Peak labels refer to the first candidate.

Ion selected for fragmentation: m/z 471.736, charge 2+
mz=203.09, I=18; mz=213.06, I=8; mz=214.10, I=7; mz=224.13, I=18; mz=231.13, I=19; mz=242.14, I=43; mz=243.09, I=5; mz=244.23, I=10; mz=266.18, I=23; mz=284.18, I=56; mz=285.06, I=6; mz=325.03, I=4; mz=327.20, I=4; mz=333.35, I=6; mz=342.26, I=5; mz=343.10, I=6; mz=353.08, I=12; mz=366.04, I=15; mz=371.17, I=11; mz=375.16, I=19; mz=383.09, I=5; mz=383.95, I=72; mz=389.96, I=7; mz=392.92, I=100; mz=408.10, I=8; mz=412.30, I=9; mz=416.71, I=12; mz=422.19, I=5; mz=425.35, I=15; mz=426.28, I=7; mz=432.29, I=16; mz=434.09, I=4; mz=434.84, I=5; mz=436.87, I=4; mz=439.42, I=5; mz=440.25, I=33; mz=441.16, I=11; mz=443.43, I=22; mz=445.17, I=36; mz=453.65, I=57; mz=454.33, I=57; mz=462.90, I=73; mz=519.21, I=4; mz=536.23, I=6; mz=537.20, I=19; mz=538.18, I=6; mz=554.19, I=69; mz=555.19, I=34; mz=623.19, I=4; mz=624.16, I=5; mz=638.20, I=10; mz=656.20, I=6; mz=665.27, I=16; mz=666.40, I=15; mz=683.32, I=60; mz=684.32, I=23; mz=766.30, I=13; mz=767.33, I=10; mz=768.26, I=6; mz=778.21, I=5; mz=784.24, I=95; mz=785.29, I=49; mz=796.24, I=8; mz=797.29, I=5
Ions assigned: {"392.92": "y7(2+)", "784.24": "y7", "462.90": "prec-H2O(2+)", "554.19": "y5", "683.32": "y6", "284.18": "y2", "785.29": "y7 iso1", "242.14": "b3-H2O", "555.19": "y5 iso1", "440.25": "y4", "266.18": "y2-H2O", "684.32": "y6 iso1", "443.43": "y8(2+)", "537.20": "y5-NH3", "665.27": "y6-H2O", "441.16": "y4 iso1", "371.17": "b4-H2O", "796.24": "b8", "536.23": "y5-H2O", "538.18": "y5-NH3 iso1", "422.19": "y4-H2O", "383.09": "y3", "797.29": "b8 iso1", "342.26": "y6(2+)"}
First choice: GTTENGVHK
Posterior probability: 99%
PTMs: none
Matched intensity: 59%
Organism: Bacillus subtilis
Residues the ladder does not order: none

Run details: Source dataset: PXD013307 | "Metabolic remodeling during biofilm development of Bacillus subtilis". Sampled organism(s): Bacillus subtilis subsp. subtilis NCIB 3610 = ATCC 6051 = DSM 10. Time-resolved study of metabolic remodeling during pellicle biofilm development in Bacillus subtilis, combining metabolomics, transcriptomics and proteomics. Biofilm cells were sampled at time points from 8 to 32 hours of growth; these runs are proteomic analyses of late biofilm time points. The protease here was trypsin. Note that fragmentation was by HCD. Fragment masses are of low resolution, good to about 0.5 m/z.